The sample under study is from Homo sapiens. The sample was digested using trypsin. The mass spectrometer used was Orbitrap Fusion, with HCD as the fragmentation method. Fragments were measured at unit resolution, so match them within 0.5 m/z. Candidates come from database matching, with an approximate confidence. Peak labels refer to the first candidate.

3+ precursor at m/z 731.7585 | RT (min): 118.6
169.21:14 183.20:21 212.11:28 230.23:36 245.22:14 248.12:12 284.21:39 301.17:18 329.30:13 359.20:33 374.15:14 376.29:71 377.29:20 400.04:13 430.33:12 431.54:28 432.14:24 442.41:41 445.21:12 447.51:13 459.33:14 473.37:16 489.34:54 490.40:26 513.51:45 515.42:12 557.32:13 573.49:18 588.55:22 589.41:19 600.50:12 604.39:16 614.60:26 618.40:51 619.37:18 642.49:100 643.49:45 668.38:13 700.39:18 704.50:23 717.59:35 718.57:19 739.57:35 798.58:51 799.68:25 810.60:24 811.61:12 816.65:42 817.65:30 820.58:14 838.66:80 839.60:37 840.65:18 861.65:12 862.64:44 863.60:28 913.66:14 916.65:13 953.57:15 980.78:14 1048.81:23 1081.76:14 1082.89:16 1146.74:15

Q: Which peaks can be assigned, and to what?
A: 245.22 -> y2++, 329.30 -> b1, 376.29 -> y1, 377.29 -> y1 iso1, 442.41 -> b2, 489.34 -> y2, 513.51 -> b3, 573.49 -> y8++ or b9++, 618.40 -> y3, 619.37 -> y3 iso1, 642.49 -> b4, 643.49 -> b4 iso1, 739.57 -> b5, 810.60 -> a6, 820.58 -> b6-H2O, 838.66 -> b6, 839.60 -> b6 iso1, 862.64 -> y5, 863.60 -> y5 iso1, 1048.81 -> b8 or y7

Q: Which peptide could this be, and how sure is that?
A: (tmt)-VLAEPVPLPADPM(ox)ELK(tmt) (very strong, 99%)